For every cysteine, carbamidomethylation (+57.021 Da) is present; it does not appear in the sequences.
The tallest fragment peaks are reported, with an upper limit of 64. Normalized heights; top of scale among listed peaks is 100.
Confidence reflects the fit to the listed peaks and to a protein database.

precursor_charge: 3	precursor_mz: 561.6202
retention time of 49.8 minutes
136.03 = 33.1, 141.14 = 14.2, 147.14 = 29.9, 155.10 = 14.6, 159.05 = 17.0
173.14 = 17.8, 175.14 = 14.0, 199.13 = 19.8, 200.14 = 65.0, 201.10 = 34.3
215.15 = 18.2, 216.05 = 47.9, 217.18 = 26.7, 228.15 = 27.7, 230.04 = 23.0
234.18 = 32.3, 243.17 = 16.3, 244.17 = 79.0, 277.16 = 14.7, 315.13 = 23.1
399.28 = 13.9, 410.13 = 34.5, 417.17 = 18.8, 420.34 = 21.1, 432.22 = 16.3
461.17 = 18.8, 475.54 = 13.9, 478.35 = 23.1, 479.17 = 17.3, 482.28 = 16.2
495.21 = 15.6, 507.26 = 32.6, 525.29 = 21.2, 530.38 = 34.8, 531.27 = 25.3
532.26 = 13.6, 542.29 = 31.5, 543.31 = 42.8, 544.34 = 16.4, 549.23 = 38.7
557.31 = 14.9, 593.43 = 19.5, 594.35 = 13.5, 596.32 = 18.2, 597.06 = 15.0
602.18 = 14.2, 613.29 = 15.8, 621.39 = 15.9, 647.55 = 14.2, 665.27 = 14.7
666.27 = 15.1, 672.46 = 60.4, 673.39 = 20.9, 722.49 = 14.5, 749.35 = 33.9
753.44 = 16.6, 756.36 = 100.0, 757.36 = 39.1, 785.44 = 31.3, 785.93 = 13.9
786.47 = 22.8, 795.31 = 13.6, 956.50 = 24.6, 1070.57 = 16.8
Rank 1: NITNVANSLYDMISK
Assignment confidence: 0.99
Mods: none
Elemental formula: C72H119N19O25S
Monoisotopic mass: 1681.8345 Da
Mass error: +2.5 ppm
Intensity explained: 31%
Bond coverage: 9 of 14
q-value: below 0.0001
Protein match: NFACT RNA-binding domain-containing protein (Nmar_0055, A9A546)
Residues: 317-331
Stretches of unproven order: N1-I2, T3-V5, S8-L9, M12-I13
Marked peaks: 136.03 = imm(Y) | 147.14 = y1 | 200.14 = a2 | 228.15 = b2 | 234.18 = y2 | 478.35 = y4 | 525.29 = b5-NH3 | 542.29 = b5 | 593.43 = y5 | 596.32 = b6-NH3 | 613.29 = b6 | 756.36 = y6 | 757.36 = y6 iso1 | 956.50 = y8 | 1070.57 = y9

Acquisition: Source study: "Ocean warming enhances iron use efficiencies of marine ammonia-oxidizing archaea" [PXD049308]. The origin of the sample is Nitrosopumilus maritimus SCM1. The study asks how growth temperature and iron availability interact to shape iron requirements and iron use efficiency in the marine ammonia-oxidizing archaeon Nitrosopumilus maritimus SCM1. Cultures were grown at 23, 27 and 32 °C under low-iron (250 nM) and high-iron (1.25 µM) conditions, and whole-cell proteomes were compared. Experimental condition: strain: SCM1; material: whole cells; medium: trace metal clean medium with 1 mM ammonia. Digestion was done with trypsin. Note that the instrument was Orbitrap Fusion. Fragment m/z values are accurate only to about 0.5.